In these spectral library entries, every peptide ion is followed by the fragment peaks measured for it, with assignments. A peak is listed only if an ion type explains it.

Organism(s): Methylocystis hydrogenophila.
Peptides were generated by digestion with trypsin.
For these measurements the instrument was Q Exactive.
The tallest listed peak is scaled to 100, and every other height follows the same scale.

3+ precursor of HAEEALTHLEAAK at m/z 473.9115
102.055	4	immonium E
110.072	100	immonium H
129.102	32	y1-H2O+
130.086	28	y1-NH3+
145.097	3	y3++
147.113	28	y1+
173.092	6	internal AE-CO
181.109	13	a2+
197.129	4	internal LT-H2O
200.140	3	y2-H2O+
201.087	9	internal AE
201.124	5	y2-NH3+
209.103	28	b2+
215.138	4	internal LT
218.150	9	y2+
239.114	5	internal TH
243.134	6	internal LE
251.150	4	internal HL
289.186	9	y3+
314.172	4	internal EAL
320.135	5	b3-H2O+
330.130	6	internal AEE
334.690	18	y6++
338.147	5	b3+
352.199	3	internal LTH
385.213	10	y7++
400.220	4	y4-H2O+
401.167	3	internal AEEA
418.230	12	y4+
436.207	8	b8-H2O++
445.212	25	b8++
451.230	4	internal HLEA
467.189	10	b4+
467.909	9	p-H2O+++
477.274	3	y9++
481.239	3	internal THLE
501.754	10	b9++
510.229	3	a5+
531.314	20	y5+
532.788	3	y10-H2O++
538.225	24	b5+
557.271	4	b10-H2O++
566.275	29	b10++
592.786	3	b11-H2O++
597.311	4	y11-H2O++
601.793	23	b11++
606.315	4	y11++
623.312	7	a6+
637.313	5	b12++
641.835	4	y12++
651.309	13	b6+
668.373	15	y6+
734.346	11	b7-H2O+
752.359	13	b7+
769.419	14	y7+
882.506	4	y8+
953.537	3	y9+
Est. probability: 0.99

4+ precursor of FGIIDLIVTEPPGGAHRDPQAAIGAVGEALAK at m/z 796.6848
218.151	5	y2+
227.175	4	internal II
229.118	10	internal ID
231.098	4	internal TE
286.139	6	internal VGE
318.181	26	b3+
342.203	26	internal IID
399.223	5	internal GIID
402.271	6	y4+
403.271	7	a4+
431.265	4	b4+
441.269	6	internal DLIV
455.288	5	internal IIDL
528.281	7	b5-H2O+
546.294	17	b5+
588.337	11	y6+
631.384	5	a6+
648.381	4	y14++
659.378	14	b6+
662.689	8	b19+++
687.411	8	y7+
695.040	100	y22+++
758.445	8	y8+
772.462	8	b7+
804.760	11	y25+++
815.461	27	y9+
842.450	6	y26+++
916.486	4	y19++
928.549	8	y10+
945.002	7	b18++
945.502	9	b18++ M+1
993.528	31	b19++
999.583	6	y11+
1033.548	8	y22-NH3++
1042.057	94	y22++
1048.541	4	b20-H2O++
1070.631	4	y12+
1097.568	4	y23-H2O++
1098.070	6	y23-NH3++
1106.581	8	y23++
1157.099	23	y24++
1206.641	13	y25++
1295.731	9	b12+
1391.741	15	b28++
Est. probability: 0.99